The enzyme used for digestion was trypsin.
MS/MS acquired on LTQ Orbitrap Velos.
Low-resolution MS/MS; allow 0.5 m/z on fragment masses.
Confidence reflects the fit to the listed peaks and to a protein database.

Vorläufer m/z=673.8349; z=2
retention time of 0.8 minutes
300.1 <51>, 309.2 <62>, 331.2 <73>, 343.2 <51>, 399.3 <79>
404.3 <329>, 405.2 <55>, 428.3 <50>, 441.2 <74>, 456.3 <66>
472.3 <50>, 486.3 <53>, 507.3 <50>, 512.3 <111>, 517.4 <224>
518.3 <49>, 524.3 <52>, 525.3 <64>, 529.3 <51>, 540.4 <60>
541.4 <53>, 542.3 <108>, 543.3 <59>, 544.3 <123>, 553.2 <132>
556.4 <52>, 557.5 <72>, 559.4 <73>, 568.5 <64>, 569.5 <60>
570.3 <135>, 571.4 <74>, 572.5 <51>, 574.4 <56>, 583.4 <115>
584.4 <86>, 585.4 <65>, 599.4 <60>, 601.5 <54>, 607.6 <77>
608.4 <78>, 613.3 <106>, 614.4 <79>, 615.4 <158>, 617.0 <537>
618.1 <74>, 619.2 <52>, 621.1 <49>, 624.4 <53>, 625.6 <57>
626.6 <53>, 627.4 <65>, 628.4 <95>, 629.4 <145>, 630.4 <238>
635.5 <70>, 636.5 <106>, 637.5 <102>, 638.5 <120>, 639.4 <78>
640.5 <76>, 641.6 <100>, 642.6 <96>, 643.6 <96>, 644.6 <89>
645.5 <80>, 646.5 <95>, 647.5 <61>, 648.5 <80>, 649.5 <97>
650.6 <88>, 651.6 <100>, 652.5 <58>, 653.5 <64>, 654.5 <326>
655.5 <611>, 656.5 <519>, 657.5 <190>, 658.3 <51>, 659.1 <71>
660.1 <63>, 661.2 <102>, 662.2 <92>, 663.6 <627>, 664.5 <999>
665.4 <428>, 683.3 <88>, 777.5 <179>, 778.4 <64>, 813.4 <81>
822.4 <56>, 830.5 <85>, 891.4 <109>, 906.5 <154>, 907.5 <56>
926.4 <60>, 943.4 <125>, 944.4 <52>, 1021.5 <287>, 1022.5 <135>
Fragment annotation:
- 309.2: b3-NH3
- 404.3: y3
- 405.2: y3 13C
- 441.2: b4
- 517.4: y4
- 518.3: y4 13C
- 553.2: b5-NH3
- 570.3: b5
- 617.0: y10++
- 664.5: y5
- 683.3: b6
- 777.5: y6
- 778.4: y6 13C
- 813.4: b7-NH3
- 830.5: b7
- 906.5: y7
- 907.5: y7 13C
- 926.4: b8-NH3
- 943.4: b8
- 944.4: b8 13C
- 1021.5: y8
- 1022.5: y8 13C
Ranking:
#1 NPNDEIFITQR | confident, 99%
Modifications: none
Chemical formula: C58H91N17O20
Monoisotopic mass: 1345.6626 Da
Mass error: -5.5 ppm
Backbone bonds with an ion: 7 of 10
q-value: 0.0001
Precursor neutral mass: 1345.655 Da